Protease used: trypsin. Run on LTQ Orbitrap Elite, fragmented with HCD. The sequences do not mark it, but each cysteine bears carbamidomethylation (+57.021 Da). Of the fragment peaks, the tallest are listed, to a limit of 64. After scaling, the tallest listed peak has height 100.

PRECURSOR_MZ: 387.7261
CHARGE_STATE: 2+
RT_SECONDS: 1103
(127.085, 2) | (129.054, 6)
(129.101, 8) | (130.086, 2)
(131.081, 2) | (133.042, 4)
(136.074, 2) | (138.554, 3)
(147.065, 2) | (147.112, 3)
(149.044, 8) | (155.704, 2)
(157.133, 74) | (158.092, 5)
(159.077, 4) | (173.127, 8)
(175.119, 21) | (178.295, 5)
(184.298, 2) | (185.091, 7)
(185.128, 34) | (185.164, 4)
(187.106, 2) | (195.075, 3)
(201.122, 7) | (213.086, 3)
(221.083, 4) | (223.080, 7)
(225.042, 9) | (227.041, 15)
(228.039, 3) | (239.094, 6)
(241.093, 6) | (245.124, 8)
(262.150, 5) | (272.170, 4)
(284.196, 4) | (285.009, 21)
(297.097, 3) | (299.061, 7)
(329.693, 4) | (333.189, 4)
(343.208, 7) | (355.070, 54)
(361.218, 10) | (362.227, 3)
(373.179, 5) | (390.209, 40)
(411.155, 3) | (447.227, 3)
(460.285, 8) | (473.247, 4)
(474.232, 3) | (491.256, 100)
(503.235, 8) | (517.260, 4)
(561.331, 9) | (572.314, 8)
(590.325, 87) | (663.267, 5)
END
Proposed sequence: ALVTGASR
Posterior probability: 99%
Close rivals: nothing close
Theoretical neutral mass: 773.4396 Da
Share of listed intensity explained: 61%
Bonds covered: 6 of 7
Precursor neutral mass: 773.438 Da
Order taken from the database: A1-L2
Interpreted peaks:
y(5) 491.256
y(6) 590.325
a(2) 157.133
y(4) 390.209
b(2) 185.128
y(1) 175.119
internal-VT-CO 173.127
y(6)-H2O 572.314
y(2)-NH3 245.124
internal-VT 201.122
y(2) 262.150
y(4)-NH3 373.179
y(1)-NH3 158.092
internal-TG 159.077
b(3) 284.196
y(5)-H2O 473.247
y(3) 333.189
y(5)-NH3 474.232
internal-TG-CO 131.081